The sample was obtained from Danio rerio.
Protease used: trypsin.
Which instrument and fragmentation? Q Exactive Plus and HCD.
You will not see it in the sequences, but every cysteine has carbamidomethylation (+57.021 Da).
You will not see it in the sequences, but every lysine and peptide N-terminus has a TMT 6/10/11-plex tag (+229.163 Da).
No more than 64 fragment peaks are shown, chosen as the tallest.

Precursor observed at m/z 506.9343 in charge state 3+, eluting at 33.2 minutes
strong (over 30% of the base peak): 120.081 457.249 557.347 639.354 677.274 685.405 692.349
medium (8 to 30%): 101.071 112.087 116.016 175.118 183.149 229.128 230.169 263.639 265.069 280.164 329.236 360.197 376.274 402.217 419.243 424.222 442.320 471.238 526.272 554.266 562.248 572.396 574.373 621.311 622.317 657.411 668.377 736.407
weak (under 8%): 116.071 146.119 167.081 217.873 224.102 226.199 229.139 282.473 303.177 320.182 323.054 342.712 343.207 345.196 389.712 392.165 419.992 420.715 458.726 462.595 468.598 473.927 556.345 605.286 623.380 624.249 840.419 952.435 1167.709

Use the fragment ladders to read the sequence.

The precursor is at m/z 506.9343, its charge is 3+, and its neutral mass is 1517.781 Da.

From a start of water plus a proton (19.018), the y ions read from the C-terminal end:
y1 175.118: +156.100 = R
y? 303.177: +128.059 = a gap that may be Q, or A + G (this step gives no order)
y? 360.197: +57.020 = G
y? 457.249: +97.052 = P
y? 624.249: +167.000 = S(+79.97)
MH+ - last y ion: 894.54 = an unread stretch

b series | from N-terminus | start H+ (1.007):
b1 329.236: +328.229 = V with the terminal +229.16
b2 442.320: +113.084 = L/I
b3 557.347: +115.027 = D
b4 685.405: +128.058 = Q

From b 685.405, y 624.249 and the neutral mass: 210.14 = a gap that may be L/I + P (this step gives no order)

Partial sequence: VLDQ<210.14>S[Phospho]PG<128.059>R. Mass does not tell L from I, so L stands for either.

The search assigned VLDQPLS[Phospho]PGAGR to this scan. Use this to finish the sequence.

PL accounts for the 210.14 gap (calc. 210.137).
AG accounts for the 128.059 gap (calc. 128.059).
Whole peptide: calculated 1517.781 Da, measured 1517.781.

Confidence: 99%
What each peak is:
101.07  immonium Q
112.09  immonium R-NH3
175.12  y(1)
229.13  y(5)^2+
230.17  cleaved tag
263.64  y(6)-H3PO4^2+
303.18  y(3)
320.18  y(7)-H3PO4^2+
329.24  b(1)
360.20  y(4)
442.32  b(2)
457.25  y(5)
526.27  y(6)-H3PO4
557.35  b(3)
624.25  y(6)
639.35  y(7)-H3PO4
657.41  a(4)
668.38  b(4)-NH3
685.41  b(4)
736.41  y(8)-H3PO4